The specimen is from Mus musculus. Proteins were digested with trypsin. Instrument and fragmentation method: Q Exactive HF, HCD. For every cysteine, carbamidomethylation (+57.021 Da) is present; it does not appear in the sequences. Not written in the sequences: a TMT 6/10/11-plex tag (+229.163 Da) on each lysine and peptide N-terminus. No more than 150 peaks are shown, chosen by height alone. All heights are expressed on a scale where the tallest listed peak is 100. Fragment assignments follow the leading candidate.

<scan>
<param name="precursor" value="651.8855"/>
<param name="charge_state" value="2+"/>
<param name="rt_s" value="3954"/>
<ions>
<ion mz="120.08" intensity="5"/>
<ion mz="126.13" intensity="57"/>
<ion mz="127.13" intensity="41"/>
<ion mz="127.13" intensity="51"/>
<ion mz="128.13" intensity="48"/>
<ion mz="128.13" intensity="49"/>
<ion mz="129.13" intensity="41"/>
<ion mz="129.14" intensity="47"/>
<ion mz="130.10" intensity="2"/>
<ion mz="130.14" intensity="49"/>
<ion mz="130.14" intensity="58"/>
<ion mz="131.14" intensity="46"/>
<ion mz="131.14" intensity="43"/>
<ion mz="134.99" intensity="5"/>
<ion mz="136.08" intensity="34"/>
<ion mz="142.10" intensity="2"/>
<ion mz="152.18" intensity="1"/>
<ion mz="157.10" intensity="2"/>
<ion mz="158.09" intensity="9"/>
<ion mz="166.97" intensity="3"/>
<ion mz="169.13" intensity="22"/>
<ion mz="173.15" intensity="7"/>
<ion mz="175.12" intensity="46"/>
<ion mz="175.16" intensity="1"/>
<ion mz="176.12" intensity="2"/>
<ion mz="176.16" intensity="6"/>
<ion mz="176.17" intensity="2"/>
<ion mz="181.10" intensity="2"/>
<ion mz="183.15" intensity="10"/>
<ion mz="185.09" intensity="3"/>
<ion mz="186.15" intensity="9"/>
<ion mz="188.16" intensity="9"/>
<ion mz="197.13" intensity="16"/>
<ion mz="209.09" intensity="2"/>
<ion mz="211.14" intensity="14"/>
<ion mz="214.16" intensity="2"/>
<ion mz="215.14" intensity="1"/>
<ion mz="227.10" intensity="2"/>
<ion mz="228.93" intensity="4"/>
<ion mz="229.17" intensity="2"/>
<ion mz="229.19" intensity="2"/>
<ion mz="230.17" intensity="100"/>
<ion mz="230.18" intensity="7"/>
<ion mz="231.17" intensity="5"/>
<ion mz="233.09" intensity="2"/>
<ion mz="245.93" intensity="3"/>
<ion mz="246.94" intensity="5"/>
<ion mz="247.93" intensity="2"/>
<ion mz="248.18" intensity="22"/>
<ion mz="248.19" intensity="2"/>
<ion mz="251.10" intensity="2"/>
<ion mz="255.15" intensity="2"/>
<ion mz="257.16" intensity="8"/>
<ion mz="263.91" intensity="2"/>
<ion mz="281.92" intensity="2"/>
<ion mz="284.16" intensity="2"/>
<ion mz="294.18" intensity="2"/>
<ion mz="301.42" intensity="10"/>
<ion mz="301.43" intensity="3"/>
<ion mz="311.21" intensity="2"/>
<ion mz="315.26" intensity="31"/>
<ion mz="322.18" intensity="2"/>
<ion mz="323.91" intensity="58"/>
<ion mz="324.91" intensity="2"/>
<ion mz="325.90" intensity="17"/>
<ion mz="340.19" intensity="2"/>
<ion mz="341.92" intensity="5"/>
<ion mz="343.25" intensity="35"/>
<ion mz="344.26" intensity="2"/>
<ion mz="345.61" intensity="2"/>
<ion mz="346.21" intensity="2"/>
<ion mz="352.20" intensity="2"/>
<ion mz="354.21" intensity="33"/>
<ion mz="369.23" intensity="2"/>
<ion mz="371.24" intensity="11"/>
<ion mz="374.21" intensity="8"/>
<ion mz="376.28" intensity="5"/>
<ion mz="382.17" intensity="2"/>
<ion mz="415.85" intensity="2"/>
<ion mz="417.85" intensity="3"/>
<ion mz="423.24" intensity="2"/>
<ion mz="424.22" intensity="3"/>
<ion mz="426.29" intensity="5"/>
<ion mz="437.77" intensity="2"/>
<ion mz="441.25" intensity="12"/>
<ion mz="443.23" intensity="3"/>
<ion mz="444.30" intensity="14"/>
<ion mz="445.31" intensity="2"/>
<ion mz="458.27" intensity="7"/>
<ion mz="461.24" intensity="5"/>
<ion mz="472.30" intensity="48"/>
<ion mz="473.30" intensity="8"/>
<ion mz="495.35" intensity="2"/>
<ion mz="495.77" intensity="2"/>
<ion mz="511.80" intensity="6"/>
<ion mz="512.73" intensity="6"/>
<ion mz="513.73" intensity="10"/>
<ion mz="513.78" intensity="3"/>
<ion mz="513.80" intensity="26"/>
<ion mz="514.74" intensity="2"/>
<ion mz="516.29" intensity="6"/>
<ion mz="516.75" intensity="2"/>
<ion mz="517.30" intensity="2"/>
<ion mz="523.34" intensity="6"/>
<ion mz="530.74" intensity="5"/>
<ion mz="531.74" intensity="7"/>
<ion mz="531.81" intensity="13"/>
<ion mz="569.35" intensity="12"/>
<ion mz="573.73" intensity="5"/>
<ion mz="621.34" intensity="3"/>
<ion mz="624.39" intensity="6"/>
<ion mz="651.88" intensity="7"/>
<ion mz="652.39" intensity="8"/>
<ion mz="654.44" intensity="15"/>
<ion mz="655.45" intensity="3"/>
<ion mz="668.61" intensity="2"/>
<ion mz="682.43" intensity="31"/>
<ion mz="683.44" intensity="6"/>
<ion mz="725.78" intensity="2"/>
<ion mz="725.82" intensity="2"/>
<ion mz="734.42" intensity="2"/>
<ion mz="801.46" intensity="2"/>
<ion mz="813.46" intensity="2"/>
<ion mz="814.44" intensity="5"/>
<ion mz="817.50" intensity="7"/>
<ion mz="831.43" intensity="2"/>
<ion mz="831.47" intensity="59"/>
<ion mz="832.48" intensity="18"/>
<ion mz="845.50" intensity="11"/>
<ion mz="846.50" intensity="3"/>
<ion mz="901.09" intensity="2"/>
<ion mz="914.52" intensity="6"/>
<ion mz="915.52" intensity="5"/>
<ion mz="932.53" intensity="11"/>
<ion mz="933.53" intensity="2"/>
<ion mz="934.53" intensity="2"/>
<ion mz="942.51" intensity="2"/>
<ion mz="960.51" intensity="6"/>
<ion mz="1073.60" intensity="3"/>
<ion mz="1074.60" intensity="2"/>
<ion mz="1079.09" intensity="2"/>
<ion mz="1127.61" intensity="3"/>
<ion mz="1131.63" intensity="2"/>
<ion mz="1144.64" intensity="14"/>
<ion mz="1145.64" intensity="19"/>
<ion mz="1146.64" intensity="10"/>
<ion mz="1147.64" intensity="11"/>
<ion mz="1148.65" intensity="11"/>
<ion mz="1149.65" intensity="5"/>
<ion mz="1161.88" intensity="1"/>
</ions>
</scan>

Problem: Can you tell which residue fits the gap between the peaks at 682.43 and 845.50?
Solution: The observed gap, 163.07, agrees with the residue mass of tyrosine (Y), 163.06.

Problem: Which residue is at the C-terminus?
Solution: The residue is arginine (R).

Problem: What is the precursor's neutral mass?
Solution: Taking the proton mass 1.00728 off the m/z and then multiplying by 2 gives 1301.756 Da.

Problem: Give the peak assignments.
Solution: y1 at 175.12; y3 at 371.24; y4 at 458.27; y5 at 621.34; y6 at 734.42; y7 at 831.47; y8 at 960.51; b1 at 343.25; b2 at 472.30; b3 at 569.35; b4 at 682.43; b5 at 845.50; b6 at 932.53; y1-NH3 at 158.09; y2-NH3 at 257.16; y3-NH3 at 354.21; y4-NH3 at 441.25; y7-H2O at 813.46; y7-NH3 at 814.44; y8-H2O at 942.51; b6-H2O at 914.52; a1 at 315.26; a2 at 444.30; a4 at 654.44; a5 at 817.50; precursor^2 at 651.88; internal-SP-CO at 157.10; internal-PV-CO at 169.13; internal-PL-CO at 183.15; internal-SP at 185.09; internal-PV at 197.13; internal-EP-H2O at 209.09; internal-PL at 211.14; internal-EP at 227.10; internal-YS-H2O at 233.09; internal-YS at 251.10; internal-SPV at 284.16; internal-EPL-H2O at 322.18; internal-EPL at 340.19; internal-PLY at 374.21; internal-PLYS at 461.24; Imm-Y at 136.08; cleaved tag at 230.17; reporter at 126.13; reporter at 127.13; reporter at 127.13; reporter at 128.13; reporter at 128.13; reporter at 129.13; reporter at 129.14; reporter at 130.14; reporter at 130.14; reporter at 131.14; reporter at 131.14; y1+i at 176.12; cleaved tag+i at 231.17; b1+i at 344.26; a2+i at 445.31; b2+i at 473.30; precursor^2+i at 652.39; a4+i at 655.45; b4+i at 683.44; y7+i at 832.48; b5+i at 846.50; b6-H2O+i at 915.52; b6+i at 933.53; b6+2i at 934.53

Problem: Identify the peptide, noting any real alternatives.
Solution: LEPLYSPVR
Confidence in the match: 99%
Could also be: -

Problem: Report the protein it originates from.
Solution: Tuftelin-interacting protein 11 (Tfip11, Q9ERA6), residues 564 to 572.

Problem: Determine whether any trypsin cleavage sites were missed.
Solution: None present.

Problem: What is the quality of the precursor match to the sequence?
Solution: Calc. m/z 651.8846, error +1.4 ppm.

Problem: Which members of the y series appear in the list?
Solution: y1, y3, y4, y5, y6, y7 and y8.